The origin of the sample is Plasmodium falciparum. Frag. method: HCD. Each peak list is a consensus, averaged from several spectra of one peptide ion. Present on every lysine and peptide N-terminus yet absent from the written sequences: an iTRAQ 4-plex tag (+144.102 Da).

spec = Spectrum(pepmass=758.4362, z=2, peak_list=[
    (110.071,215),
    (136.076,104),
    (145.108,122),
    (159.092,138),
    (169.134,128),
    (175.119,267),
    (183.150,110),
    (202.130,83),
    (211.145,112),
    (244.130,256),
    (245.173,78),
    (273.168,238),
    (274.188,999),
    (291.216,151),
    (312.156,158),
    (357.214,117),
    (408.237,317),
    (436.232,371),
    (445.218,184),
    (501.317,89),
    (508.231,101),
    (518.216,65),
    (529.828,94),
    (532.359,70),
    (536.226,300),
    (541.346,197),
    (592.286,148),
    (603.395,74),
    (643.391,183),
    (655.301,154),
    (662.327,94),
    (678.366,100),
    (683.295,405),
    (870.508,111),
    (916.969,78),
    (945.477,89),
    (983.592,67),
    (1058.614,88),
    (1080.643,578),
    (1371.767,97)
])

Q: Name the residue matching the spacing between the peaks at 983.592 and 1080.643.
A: Gap of 97.051 observed, consistent with residue mass 97.053 for proline (P).

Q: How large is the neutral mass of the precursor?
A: The expression (m/z − 1.00728) × 2 evaluates to 1514.858 Da.

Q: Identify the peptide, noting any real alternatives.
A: GAYPLSIEPIGVR
P(correct): 99%
Runners-up: none found

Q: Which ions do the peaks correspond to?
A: 274.188 y2, 1080.643 y10, 436.232 b3, 408.237 a3, 175.119 y1, 273.168 b2, 541.346 y5, 145.108 intact tag, 211.145 internal PL, 870.508 y8, 183.150 internal PL-CO, 136.076 imm Y, 202.130 b1, 245.173 a2, 983.592 y9

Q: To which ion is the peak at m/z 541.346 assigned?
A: Ion y5 is the peak at m/z 541.346: the last 5 residues (PIGVR), charge 1+.

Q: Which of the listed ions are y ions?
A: y1, y2, y5, y8, y9 and y10.

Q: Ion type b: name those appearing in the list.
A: b1, b2 and b3.